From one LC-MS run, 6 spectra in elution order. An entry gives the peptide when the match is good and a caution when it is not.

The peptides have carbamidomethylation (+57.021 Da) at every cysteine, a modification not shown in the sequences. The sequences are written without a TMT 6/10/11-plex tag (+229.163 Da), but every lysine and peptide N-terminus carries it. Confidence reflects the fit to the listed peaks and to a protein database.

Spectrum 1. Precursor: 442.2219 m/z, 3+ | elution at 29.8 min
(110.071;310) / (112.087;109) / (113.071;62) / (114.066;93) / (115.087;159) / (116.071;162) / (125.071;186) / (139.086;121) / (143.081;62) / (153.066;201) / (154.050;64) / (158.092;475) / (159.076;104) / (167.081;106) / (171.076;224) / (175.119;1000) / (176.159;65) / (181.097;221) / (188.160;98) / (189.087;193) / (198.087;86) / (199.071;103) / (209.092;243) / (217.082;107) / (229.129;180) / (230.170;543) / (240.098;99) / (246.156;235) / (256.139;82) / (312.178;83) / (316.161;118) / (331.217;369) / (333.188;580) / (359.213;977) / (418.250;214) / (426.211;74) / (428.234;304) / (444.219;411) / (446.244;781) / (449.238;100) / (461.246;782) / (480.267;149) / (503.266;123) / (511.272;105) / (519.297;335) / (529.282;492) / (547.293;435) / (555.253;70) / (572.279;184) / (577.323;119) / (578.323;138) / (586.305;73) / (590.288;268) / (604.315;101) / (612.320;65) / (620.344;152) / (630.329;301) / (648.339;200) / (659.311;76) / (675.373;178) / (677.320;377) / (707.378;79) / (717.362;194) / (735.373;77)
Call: ESTTSEQSAR
Confidence: high
Fragment matches:
y1	175.12
y2	246.16
y3	333.19
y4	461.25
y5	590.29
y6	677.32
b1	359.21
b2	446.24
b3	547.29
b4	648.34
b5	735.37
y1-NH3	158.09
y2-NH3	229.13
y3-NH3	316.16
y4-NH3	444.22
y5-H2O	572.28
y6-H2O	659.31
b2-H2O	428.23
b3-H2O	529.28
b4-H2O	630.33
b5-H2O	717.36
a1	331.22
a2	418.25
a3	519.30
a4	620.34
a5	707.38
internal SA	159.08
internal ST-H2O	171.08
internal ST	189.09
internal SE-H2O	199.07
internal SE	217.08
imm(R-NH3)	112.09
whole tag	230.17

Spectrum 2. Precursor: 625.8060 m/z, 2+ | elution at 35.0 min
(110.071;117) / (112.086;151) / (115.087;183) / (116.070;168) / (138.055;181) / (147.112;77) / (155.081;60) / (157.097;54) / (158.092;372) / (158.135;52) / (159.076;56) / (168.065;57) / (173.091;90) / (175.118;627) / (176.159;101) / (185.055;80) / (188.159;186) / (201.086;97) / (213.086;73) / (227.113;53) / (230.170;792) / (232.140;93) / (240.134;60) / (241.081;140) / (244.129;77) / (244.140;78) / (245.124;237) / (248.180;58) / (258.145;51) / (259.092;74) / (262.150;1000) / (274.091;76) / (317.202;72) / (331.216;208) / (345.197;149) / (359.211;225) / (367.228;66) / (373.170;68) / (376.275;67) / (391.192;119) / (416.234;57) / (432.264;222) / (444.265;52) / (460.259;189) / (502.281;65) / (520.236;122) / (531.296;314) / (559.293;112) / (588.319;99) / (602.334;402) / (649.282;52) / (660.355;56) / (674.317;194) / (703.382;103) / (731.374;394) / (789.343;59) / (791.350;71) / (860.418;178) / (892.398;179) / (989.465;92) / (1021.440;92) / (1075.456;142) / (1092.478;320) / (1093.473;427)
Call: ETAAEEESR
Confidence: high
Fragment matches:
y1	175.12
y2	262.15
y3	391.19
y4	520.24
y5	649.28
y7	791.35
y8	892.40
b1	359.21
b2	460.26
b3	531.30
b4	602.33
b5	731.37
b6	860.42
b7	989.47
y1-NH3	158.09
y2-H2O	244.14
y2-NH3	245.12
a1	331.22
a2	432.26
a5	703.38
internal TA-H2O	155.08
internal TA	173.09
internal AE	201.09
internal EE-H2O	241.08
internal TAA	244.13
internal EE	259.09
internal TAAE	373.17
imm(R-NH3)	112.09
whole tag	230.17

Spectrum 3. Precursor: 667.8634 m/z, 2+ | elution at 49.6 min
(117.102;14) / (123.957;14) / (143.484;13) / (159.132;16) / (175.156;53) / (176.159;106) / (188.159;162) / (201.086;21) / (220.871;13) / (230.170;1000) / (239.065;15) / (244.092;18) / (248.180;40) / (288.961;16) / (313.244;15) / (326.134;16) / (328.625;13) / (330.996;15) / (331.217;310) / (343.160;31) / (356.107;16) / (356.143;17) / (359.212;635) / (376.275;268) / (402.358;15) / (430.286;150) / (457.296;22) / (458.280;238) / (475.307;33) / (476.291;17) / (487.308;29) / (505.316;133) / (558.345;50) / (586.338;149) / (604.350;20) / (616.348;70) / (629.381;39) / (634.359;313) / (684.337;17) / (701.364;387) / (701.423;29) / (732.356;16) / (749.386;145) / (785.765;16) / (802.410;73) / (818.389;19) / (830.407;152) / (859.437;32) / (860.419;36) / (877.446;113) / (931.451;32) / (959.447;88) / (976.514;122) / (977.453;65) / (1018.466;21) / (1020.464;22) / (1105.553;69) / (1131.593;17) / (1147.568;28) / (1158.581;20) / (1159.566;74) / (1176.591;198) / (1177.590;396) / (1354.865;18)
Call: EVQDEEK
Confidence: high
Fragment matches:
y1	376.28
y2	505.32
y3	634.36
y4	749.39
y5	877.45
y6	976.51
b1	359.21
b2	458.28
b3	586.34
b4	701.36
b5	830.41
b6	959.45
y2-H2O	487.31
y3-H2O	616.35
y4-NH3	732.36
y5-H2O	859.44
y5-NH3	860.42
b4-NH3	684.34
a1	331.22
a2	430.29
a3	558.35
a5	802.41
a6	931.45
internal QD	244.09
internal VQD	343.16
whole tag	230.17

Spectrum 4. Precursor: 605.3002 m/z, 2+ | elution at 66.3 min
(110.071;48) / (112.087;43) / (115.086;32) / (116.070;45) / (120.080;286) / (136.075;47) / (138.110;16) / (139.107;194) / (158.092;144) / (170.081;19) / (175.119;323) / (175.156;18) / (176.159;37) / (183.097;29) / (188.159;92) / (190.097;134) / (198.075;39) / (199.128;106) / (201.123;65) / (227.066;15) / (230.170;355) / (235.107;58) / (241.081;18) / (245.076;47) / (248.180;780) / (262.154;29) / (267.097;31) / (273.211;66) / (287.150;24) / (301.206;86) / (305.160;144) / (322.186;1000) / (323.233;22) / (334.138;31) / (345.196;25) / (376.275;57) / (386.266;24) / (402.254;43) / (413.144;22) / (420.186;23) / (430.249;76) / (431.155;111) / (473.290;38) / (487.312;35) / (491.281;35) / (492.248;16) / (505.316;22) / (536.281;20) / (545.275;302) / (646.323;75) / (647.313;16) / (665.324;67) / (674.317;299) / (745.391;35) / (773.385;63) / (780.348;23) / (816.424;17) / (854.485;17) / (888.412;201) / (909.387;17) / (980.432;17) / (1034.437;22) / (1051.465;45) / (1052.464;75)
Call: AEDEVDFR
Confidence: high
Fragment matches:
y1	175.12
y2	322.19
y4	536.28
y5	665.32
y6	780.35
y7	909.39
b1	301.21
b2	430.25
b3	545.28
b4	674.32
b5	773.39
b6	888.41
y1-NH3	158.09
y2-NH3	305.16
y3-NH3	420.19
y5-H2O	647.31
a1	273.21
a2	402.25
a4	646.32
a5	745.39
internal ED-H2O	227.07
internal ED	245.08
imm(R-NH3)	112.09
imm(F)	120.08
whole tag	230.17

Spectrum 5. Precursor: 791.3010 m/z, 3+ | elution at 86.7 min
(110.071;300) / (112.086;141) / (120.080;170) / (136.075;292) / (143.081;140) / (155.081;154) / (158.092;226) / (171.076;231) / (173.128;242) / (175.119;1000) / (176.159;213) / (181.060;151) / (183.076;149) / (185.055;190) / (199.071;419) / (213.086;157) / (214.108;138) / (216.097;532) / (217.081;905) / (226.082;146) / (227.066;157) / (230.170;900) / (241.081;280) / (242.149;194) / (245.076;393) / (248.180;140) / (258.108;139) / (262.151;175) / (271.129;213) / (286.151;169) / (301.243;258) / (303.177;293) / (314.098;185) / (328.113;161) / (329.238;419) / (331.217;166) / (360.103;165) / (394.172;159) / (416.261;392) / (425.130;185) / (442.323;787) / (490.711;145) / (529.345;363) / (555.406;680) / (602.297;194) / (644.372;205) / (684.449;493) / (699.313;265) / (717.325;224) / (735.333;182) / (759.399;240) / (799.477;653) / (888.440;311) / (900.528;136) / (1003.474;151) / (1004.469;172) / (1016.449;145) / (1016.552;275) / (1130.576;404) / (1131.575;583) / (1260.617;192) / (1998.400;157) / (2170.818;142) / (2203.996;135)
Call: TSS(+79.97)DDES(+79.97)EEDEDDLLQR
Confidence: low
Other contenders: TS(+79.97)SDDES(+79.97)EEDEDDLLQR [low]
The peaks do not settle the modification site.
Fragment matches for the first candidate:
y1	175.12
y2	303.18
y3	416.26
y4	529.35
y5	644.37
y6	759.40
y7	888.44
y8	1003.47
b1	331.22
y1-NH3	158.09
y2-NH3	286.15
b4-H3PO4	602.30
b5-H3PO4	717.33
internal DDE	360.10
imm(R-NH3)	112.09
whole tag	230.17
y8 iso1	1004.47

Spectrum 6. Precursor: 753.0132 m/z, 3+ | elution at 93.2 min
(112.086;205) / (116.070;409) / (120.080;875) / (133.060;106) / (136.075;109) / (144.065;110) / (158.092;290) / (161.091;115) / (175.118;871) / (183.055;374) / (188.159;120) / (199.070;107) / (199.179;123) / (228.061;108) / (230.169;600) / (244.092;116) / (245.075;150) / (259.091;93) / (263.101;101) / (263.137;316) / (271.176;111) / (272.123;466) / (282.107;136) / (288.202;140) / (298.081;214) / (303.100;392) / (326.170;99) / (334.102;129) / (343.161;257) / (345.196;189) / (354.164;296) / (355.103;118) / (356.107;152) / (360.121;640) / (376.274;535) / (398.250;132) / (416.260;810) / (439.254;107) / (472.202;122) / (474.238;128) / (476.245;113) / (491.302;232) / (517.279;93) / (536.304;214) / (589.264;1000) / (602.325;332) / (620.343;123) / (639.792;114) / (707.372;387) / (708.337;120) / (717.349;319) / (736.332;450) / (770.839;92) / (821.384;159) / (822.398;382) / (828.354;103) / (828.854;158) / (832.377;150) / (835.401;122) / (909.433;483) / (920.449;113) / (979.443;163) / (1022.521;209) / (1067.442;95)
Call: DEDFVGRDDFDDADQLR
Confidence: high
Fragment matches:
y1	175.12
y2	288.20
y3	416.26
y5	602.33
y6	717.35
y7	832.38
y8	979.44
b1	345.20
b2	474.24
b3	589.26
b4	736.33
b5	835.40
b9++	639.79
b11++	770.84
b12++	828.35
y1-NH3	158.09
y2-NH3	271.18
y3-H2O	398.25
a4	708.34
imm(R-NH3)	112.09
imm(F)	120.08
whole tag	230.17
b12++ iso1	828.85

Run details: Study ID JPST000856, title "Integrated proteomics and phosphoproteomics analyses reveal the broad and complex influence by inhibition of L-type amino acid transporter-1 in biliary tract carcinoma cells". Species: Homo sapiens. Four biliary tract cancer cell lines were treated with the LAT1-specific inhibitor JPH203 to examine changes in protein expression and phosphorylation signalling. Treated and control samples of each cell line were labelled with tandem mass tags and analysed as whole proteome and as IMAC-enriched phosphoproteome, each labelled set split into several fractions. Sample conditions: strain: KKU-100; material: biliary tract cancer cells; extract: whole proteome. The peptides result from digestion with trypsin. The measurements were made on Q Exactive.